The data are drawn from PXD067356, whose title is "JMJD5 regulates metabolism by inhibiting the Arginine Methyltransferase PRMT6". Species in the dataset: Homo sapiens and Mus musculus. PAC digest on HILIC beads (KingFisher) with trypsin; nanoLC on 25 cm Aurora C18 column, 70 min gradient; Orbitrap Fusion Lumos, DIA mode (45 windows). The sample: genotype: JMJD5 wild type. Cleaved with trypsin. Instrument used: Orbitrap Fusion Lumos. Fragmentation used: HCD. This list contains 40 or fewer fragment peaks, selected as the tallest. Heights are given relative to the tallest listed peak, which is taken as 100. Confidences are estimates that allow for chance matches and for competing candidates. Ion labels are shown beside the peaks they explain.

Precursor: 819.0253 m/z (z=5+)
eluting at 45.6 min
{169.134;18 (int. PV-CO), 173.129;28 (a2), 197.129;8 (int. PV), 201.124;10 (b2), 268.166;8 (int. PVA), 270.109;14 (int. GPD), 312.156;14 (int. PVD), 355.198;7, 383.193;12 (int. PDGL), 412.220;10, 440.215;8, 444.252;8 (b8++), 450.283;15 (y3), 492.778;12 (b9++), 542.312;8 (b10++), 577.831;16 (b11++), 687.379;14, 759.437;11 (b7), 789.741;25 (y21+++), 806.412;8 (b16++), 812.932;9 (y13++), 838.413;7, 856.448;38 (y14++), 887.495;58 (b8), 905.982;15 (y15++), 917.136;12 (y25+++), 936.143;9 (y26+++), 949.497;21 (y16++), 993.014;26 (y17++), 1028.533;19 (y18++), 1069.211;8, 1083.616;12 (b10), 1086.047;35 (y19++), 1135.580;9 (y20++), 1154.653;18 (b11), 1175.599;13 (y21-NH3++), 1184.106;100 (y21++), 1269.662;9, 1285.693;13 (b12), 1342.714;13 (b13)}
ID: TVTTRTVQPVAMGPDGLPVDASSVSNNYIQTLGRDFRK (firm)
Mods: none
Chemical formula: C176H288N52O58S
Theoretical neutral mass: 4090.0906 Da
Matched intensity: 91%
Protein's organism: Homo sapiens
Residues whose order the peaks leave open: T1-V2, T3-V7, P14-G16, N26-D35, F36-K38